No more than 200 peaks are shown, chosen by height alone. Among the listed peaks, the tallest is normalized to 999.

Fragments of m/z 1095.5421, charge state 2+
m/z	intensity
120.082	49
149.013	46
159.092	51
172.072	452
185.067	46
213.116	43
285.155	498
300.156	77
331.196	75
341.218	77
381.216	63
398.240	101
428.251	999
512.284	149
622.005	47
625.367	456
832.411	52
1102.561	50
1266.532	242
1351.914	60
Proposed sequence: (+43.01)-QLLNLWISDTMSSTEPPSK, 90%
Modified residues: carbamylation on the N-terminus
Elemental formula: C95H152N24O33S
Theoretical neutral mass: 2189.0674 Da
Mass error: +1.0 ppm
Intensity explained: 82%
Species: Homo sapiens
Neutral mass: 2189.070 Da
Order taken from the database: W6-M11, S12-E15, P17-K19
Fragment assignments:
immonium W: 159.092
b1: 172.072
b2: 285.155
y3: 331.196
LLN internal: 341.218
b3-NH3: 381.216
b3: 398.240
y4: 428.251
b4: 512.284
b5: 625.367
y8: 832.411

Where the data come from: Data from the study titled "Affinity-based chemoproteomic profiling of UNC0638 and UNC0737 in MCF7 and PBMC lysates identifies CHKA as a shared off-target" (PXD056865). The biological material was derived from Homo sapiens. Experimental condition: strain: MCF7; material: whole cell lysate; extract: affinity pull-down on immobilised UNC0965 (biotinylated UNC0638). The peptides come from proteins digested with trypsin. Run on Q Exactive. Processing: isotope clusters collapsed and converted to charge 1; other peaks left as measured.